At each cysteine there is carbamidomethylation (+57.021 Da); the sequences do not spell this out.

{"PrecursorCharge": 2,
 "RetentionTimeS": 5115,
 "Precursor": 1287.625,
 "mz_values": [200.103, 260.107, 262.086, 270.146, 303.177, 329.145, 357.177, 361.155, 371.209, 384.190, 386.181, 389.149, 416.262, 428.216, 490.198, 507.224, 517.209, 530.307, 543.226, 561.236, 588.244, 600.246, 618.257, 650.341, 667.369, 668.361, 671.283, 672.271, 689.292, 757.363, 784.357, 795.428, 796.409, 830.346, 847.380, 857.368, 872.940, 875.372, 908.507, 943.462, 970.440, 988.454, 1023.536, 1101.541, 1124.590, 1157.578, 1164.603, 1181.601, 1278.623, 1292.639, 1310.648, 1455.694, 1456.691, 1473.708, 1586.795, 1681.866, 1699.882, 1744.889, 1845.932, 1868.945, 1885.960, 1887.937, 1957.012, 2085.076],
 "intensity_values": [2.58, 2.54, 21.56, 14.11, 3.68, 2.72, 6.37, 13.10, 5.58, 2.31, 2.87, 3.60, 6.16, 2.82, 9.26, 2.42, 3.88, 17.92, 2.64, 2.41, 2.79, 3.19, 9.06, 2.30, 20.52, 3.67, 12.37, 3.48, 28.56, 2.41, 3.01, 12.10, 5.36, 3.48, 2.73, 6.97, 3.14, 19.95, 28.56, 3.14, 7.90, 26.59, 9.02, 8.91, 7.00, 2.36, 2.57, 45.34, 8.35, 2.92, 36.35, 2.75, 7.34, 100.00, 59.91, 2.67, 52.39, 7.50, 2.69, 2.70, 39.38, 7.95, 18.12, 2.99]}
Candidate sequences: {"TCVEQAWLIYEGTDLQHNLQR": "confident, 99%"}
PTMs: only the fixed ones
Theoretical neutral mass: 2573.2333 Da
Bonds covered: 18 of 20
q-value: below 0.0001
Protein match: DofB protein (dofB, Q1D4M7)
Species: Myxococcus xanthus
Peak labels:
* 1473.708 = y12
* 1586.795 = y13
* 1699.882 = y14
* 1181.601 = y10
* 1885.960 = y15
* 1310.648 = y11
* 689.292 = b6
* 908.507 = y7
* 988.454 = b8
* 262.086 = b2
* 667.369 = y5
* 875.372 = b7
* 1957.012 = y16
* 530.307 = y4
* 361.155 = b3
* 671.283 = b6-H2O
* 795.428 = y6
* 490.198 = b4
* 618.257 = b5
* 1023.536 = y8
* 1101.541 = b9
* 1278.623 = p-H2O^2
* 970.440 = b8-H2O
* 1456.691 = y12-NH3
* 1124.590 = y9
* 857.368 = b7-H2O
* 357.177 = internal-VEQ
* 416.262 = y3
* 371.209 = internal-AWL
* 517.209 = internal-CVEQ
* 303.177 = y2
* 389.149 = internal-CVE
* 672.271 = b6-NH3
* 600.246 = b5-H2O
* 1292.639 = y11-H2O
* 386.181 = internal-QAW
* 428.216 = internal-VEQA
* 1455.694 = y12-H2O
* 847.380 = a7
* 329.145 = internal-EQA
* 1868.945 = y15-NH3
* 1681.866 = y14-H2O
* 200.103 = internal-QA
* 260.107 = internal-CV
* 650.341 = y5-NH3

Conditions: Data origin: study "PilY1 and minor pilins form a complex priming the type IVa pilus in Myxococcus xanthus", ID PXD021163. Material from Myxococcus xanthus DK 1622 was analysed. Digestion: trypsin. Source instrument: Q Exactive.